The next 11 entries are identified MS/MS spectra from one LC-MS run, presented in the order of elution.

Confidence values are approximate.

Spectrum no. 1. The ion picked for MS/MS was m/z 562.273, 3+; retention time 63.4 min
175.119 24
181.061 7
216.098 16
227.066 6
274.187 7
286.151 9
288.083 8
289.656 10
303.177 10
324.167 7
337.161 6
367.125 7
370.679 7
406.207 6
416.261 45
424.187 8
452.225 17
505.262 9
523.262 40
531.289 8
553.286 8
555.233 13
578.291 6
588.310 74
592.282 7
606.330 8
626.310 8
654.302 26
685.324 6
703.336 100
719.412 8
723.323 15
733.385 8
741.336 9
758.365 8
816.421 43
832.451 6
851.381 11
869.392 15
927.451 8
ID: VSHGAAMSQLDGDLQR
Chance of being right: 99%
Bonds covered: 12 of 15
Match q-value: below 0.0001
Organism: Ruegeria pomeroyi
Fragment assignments:
m/z 175.119: y1
m/z 303.177: y2
m/z 416.261: y3
m/z 531.289: y4
m/z 588.310: y5
m/z 703.336: y6
m/z 816.421: y7
m/z 324.167: b3
m/z 452.225: b5
m/z 523.262: b6
m/z 654.302: b7
m/z 741.336: b8
m/z 869.392: b9
m/z 286.151: y2-NH3
m/z 685.324: y6-H2O
m/z 927.451: y8-NH3
m/z 723.323: b8-H2O
m/z 851.381: b9-H2O
m/z 626.310: a7
m/z 216.098: int(SQ)
m/z 288.083: int(DGD)
m/z 337.161: int(HGAA)

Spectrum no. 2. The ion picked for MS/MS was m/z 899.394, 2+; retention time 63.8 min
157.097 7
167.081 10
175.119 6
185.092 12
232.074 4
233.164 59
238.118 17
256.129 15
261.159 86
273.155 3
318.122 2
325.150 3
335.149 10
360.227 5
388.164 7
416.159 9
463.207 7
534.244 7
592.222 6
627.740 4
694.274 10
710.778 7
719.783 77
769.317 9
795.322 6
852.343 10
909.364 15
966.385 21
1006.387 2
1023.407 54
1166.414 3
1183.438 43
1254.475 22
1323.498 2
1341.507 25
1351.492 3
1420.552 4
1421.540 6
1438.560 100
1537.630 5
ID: LFVPSAC(cam)GGGGTC(cam)AQC(cam)R
Chance of being right: 99%
Bonds covered: 15 of 16
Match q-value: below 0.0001
Organism: Ruegeria pomeroyi
Fragment assignments:
m/z 175.119: y1
m/z 335.149: y2
m/z 463.207: y3
m/z 534.244: y4
m/z 694.274: y5
m/z 795.322: y6
m/z 852.343: y7
m/z 909.364: y8
m/z 966.385: y9
m/z 1023.407: y10
m/z 1183.438: y11
m/z 592.222: y11^2
m/z 1254.475: y12
m/z 627.740: y12^2
m/z 1341.507: y13
m/z 1438.560: y14
m/z 719.783: y14^2
m/z 1537.630: y15
m/z 769.317: y15^2
m/z 261.159: b2
m/z 360.227: b3
m/z 318.122: y2-NH3
m/z 1006.387: y10-NH3
m/z 1166.414: y11-NH3
m/z 1323.498: y13-H2O
m/z 1420.552: y14-H2O
m/z 1421.540: y14-NH3
m/z 710.778: y14-H2O^2
m/z 233.164: a2
m/z 157.097: int(PS-CO)
m/z 167.081: int(PS-H2O)
m/z 185.092: int(PS)
m/z 232.074: int(AC(cam))
m/z 238.118: int(PSA-H2O)
m/z 256.129: int(PSA)
m/z 416.159: int(PSAC(cam))

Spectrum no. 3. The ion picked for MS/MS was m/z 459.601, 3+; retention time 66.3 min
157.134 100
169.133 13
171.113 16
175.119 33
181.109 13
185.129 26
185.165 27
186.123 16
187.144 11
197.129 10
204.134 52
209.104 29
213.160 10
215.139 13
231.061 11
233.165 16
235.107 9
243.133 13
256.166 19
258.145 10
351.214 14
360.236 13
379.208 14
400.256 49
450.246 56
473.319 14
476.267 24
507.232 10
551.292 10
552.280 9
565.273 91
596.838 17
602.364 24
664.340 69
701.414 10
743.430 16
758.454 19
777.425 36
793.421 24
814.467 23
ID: ALGLAHATIEPVGK
Chance of being right: 90%
Bonds covered: 6 of 13
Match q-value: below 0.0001
Organism: Ruegeria pomeroyi
Fragment assignments:
m/z 204.134: y2
m/z 400.256: y4
m/z 743.430: y7
m/z 814.467: y8
m/z 476.267: y9^2
m/z 596.838: y12^2
m/z 185.129: b2
m/z 186.123: y2-H2O
m/z 157.134: a2
m/z 379.208: int(GLAH)
Further peaks fit a co-eluting peptide: IFDDEGVEIGRK/3 at m/z 459.91, with y3 360.236, y4 473.319, y5 602.364, y7 758.454

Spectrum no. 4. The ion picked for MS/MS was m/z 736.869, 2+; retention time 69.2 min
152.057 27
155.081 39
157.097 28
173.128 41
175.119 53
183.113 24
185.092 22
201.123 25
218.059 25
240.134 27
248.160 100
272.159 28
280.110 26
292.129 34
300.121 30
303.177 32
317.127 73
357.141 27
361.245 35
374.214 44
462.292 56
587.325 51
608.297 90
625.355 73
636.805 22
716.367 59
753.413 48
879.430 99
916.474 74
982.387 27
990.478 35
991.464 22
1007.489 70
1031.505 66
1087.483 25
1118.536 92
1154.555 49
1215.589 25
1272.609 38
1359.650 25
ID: LSGPSDYQYTITK
Chance of being right: 99%
Bonds covered: 11 of 12
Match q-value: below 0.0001
Organism: Ruegeria pomeroyi
Fragment assignments:
m/z 248.160: y2
m/z 361.245: y3
m/z 462.292: y4
m/z 625.355: y5
m/z 753.413: y6
m/z 916.474: y7
m/z 1031.505: y8
m/z 1118.536: y9
m/z 1215.589: y10
m/z 608.297: y10^2
m/z 1272.609: y11
m/z 636.805: y11^2
m/z 1359.650: y12
m/z 201.123: b2
m/z 183.113: b2-H2O
m/z 240.134: b3-H2O
m/z 173.128: a2
m/z 155.081: int(GP)
m/z 185.092: int(PS)
m/z 292.129: int(YQ)
m/z 300.121: int(PSD)
m/z 357.141: int(GPSD)
Further peaks fit a co-eluting peptide: VGC(cam)FQYENVAGAR/2 at m/z 735.84, with b2 157.097, y1 175.119, y3 303.177, b3 317.127, y4 374.214, y6 587.325, y7 716.367, y8 879.430, y9 1007.489, y10 1154.555

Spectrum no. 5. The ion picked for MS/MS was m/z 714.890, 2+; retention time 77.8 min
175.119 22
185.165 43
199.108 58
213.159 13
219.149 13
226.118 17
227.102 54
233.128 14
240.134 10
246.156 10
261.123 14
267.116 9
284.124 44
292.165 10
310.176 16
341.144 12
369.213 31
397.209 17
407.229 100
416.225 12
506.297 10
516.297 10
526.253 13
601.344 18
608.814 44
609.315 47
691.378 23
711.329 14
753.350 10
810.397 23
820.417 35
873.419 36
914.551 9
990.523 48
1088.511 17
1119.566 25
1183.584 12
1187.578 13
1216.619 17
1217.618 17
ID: LVPEGIEGQVPYK
Chance of being right: 99%
Bonds covered: 8 of 12
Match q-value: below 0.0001
Organism: Ruegeria pomeroyi
Fragment assignments:
m/z 310.176: y2
m/z 407.229: y3
m/z 506.297: y4
m/z 691.378: y6
m/z 820.417: y7
m/z 990.523: y9
m/z 1119.566: y10
m/z 1216.619: y11
m/z 608.814: y11^2
m/z 213.159: b2
m/z 292.165: y2-H2O
m/z 185.165: a2
m/z 284.124: int(PEG)
m/z 397.209: int(PEGI)
m/z 526.253: int(PEGIE)
m/z 609.315: y11^2 M+1
m/z 1217.618: y11 M+1

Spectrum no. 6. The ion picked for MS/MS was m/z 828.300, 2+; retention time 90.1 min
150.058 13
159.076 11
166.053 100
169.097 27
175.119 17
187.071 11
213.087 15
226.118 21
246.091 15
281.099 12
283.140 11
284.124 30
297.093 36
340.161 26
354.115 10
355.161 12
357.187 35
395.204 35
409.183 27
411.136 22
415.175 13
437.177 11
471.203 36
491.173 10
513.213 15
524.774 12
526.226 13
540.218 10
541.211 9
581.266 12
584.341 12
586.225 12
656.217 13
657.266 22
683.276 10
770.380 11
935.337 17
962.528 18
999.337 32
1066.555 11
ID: DAPAGGGMPDMGGMGGMM(ox)
Chance of being right: 85%
Alternative assignments: DAPAGGGMPDMGGMGGM(ox)M (15%)
Same sequence; the site is what is uncertain.
Bonds covered: 10 of 17
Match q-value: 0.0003
Organism: Ruegeria pomeroyi
Fragment assignments under the best match:
m/z 166.053: y1
m/z 297.093: y2
m/z 354.115: y3
m/z 411.136: y4
m/z 656.217: y7
m/z 999.337: y10
m/z 187.071: b2
m/z 284.124: b3
m/z 355.161: b4
m/z 526.226: b7
m/z 657.266: b8
m/z 935.337: y10-CH4SO
m/z 159.076: a2
m/z 226.118: int(PAG)
m/z 246.091: int(GGM)
m/z 283.140: int(PAGG)
m/z 340.161: int(PAGGG)
m/z 471.203: int(PAGGGM)

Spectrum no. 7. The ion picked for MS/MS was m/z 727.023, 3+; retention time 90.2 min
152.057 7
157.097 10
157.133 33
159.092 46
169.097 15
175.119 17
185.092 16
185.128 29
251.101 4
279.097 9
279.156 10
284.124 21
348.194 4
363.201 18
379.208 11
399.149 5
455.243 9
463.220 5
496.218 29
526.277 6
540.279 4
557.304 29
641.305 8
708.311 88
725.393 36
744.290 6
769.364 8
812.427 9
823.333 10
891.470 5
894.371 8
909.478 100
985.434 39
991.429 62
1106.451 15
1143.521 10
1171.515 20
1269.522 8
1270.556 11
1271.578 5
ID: AAVHFDQTDWVPSPAPGVER
Chance of being right: 99%
Bonds covered: 11 of 19
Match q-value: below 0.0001
Organism: Ruegeria pomeroyi
Fragment assignments:
m/z 175.119: y1
m/z 557.304: y5
m/z 279.156: y5^2
m/z 725.393: y7
m/z 363.201: y7^2
m/z 812.427: y8
m/z 909.478: y9
m/z 455.243: y9^2
m/z 379.208: b4
m/z 526.277: b5
m/z 641.305: b6
m/z 769.364: b7
m/z 985.434: b9
m/z 1171.515: b10
m/z 540.279: y5-NH3
m/z 891.470: y9-H2O
m/z 1143.521: a10
m/z 157.097: int(GV)
m/z 169.097: int(PA)
m/z 185.092: int(PS)
m/z 159.092: immonium W

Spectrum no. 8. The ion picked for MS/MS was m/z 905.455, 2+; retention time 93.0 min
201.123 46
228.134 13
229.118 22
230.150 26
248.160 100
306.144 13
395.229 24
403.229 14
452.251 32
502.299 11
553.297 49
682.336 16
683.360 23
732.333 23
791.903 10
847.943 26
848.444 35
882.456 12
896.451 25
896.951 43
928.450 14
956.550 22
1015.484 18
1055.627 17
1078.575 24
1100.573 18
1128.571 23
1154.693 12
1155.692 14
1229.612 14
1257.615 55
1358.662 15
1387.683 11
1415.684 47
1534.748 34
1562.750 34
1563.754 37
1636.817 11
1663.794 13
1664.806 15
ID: DLSEMRPVSIETGFTK
Chance of being right: 99%
Bonds covered: 12 of 15
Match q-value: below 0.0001
Organism: Ruegeria pomeroyi
Fragment assignments:
m/z 248.160: y2
m/z 395.229: y3
m/z 452.251: y4
m/z 553.297: y5
m/z 682.336: y6
m/z 882.456: y8
m/z 1078.575: y10
m/z 683.360: y12^2
m/z 847.943: y15^2
m/z 229.118: b2
m/z 732.333: b6
m/z 928.450: b8
m/z 1015.484: b9
m/z 1128.571: b10
m/z 1257.615: b11
m/z 1358.662: b12
m/z 1415.684: b13
m/z 1562.750: b14
m/z 1663.794: b15
m/z 230.150: y2-H2O
m/z 201.123: a2
m/z 1100.573: a10
m/z 1229.612: a11
m/z 1387.683: a13
m/z 1534.748: a14
m/z 896.451: p-H2O^2
m/z 306.144: int(TGF)
m/z 848.444: y15^2 M+1
m/z 896.951: p-H2O^2 M+1
m/z 1563.754: b14 M+1
m/z 1664.806: b15 M+1
Further peaks fit a co-eluting peptide: AAVQEGVVVGGGVALVQAGK/2 at m/z 905.01, with y4 403.229, y5 502.299, y11 956.550, y12 1055.627, y13 1154.693

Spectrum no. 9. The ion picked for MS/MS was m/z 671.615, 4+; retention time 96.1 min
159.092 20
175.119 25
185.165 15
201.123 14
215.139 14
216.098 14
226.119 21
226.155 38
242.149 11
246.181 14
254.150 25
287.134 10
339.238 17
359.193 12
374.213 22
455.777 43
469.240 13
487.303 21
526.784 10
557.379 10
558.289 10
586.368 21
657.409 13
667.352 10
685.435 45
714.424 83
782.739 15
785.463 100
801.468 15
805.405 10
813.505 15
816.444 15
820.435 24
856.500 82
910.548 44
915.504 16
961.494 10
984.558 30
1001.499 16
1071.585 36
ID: PKINGNEIRPGNVLEHNGGLWAAVK
Chance of being right: 90%
Bonds covered: 6 of 24
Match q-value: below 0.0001
Organism: Ruegeria pomeroyi
Fragment assignments:
m/z 246.181: y2
m/z 801.468: y8
m/z 915.504: y9
m/z 526.784: y10^2
m/z 226.155: b2
m/z 339.238: b3
m/z 816.444: b15^2
m/z 961.494: b18-H2O^2
m/z 667.352: p-NH3^4
m/z 159.092: immonium W

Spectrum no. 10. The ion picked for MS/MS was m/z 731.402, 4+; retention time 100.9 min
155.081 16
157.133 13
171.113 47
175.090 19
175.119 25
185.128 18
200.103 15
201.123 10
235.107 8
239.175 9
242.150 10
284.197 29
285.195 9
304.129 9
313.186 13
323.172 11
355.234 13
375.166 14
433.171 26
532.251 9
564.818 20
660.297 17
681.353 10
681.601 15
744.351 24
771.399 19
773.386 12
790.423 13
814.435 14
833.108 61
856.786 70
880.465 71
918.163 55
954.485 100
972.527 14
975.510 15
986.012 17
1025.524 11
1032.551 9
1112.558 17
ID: AVLAAGALERPIAFANNDRPGIMTAGAVR
Chance of being right: 90%
Bonds covered: 9 of 28
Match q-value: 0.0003
Organism: Ruegeria pomeroyi
Fragment assignments:
m/z 175.119: y1
m/z 972.527: y10
m/z 564.818: y11^2
m/z 986.012: y19^2
m/z 790.423: y22^3
m/z 833.108: y24^3
m/z 856.786: y25^3
m/z 880.465: y26^3
m/z 918.163: y27^3
m/z 171.113: b2
m/z 284.197: b3
m/z 355.234: b4
m/z 155.081: int(PG)
m/z 157.133: int(LA-CO)
m/z 185.128: int(LA)
m/z 200.103: int(AAG)
m/z 242.150: int(GAL)
m/z 313.186: int(LAAG)

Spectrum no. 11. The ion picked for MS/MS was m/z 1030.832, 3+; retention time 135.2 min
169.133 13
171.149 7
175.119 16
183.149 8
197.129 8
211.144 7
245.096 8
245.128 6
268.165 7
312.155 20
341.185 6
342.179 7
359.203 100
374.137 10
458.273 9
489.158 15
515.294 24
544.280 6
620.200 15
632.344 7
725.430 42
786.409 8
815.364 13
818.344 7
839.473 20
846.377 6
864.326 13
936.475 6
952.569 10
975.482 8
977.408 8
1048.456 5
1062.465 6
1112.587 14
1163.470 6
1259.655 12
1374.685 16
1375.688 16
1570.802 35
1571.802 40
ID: VVPMEDM(ox)PFLADGTPVDFC(cam)LNPLGVPSR isolated at M+1
Chance of being right: 90%
Bonds covered: 12 of 27
Fragment assignments:
m/z 175.119: y1
m/z 359.203: y3
m/z 458.273: y4
m/z 515.294: y5
m/z 725.430: y7
m/z 839.473: y8
m/z 1112.587: y10
m/z 1259.655: y11
m/z 1374.685: y12
m/z 1570.802: y14
m/z 818.344: b7
m/z 1062.465: b9
m/z 342.179: y3-NH3
m/z 171.149: a2
m/z 169.133: int(VP-CO)
m/z 183.149: int(PL-CO)
m/z 197.129: int(VP)
m/z 211.144: int(PL)
m/z 245.096: int(M(ox)P)
m/z 245.128: int(PF)
m/z 268.165: int(PLG)
m/z 312.155: int(PVD)
m/z 544.280: int(PFLAD)
m/z 1375.688: y12 M+1
m/z 1571.802: y14 M+1

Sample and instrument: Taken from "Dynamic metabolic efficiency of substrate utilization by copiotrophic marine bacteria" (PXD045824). Species in the dataset: Alteromonas macleodii and Ruegeria pomeroyi DSS-3. The peptides come from proteins digested with trypsin. The spectra were recorded on Orbitrap Fusion.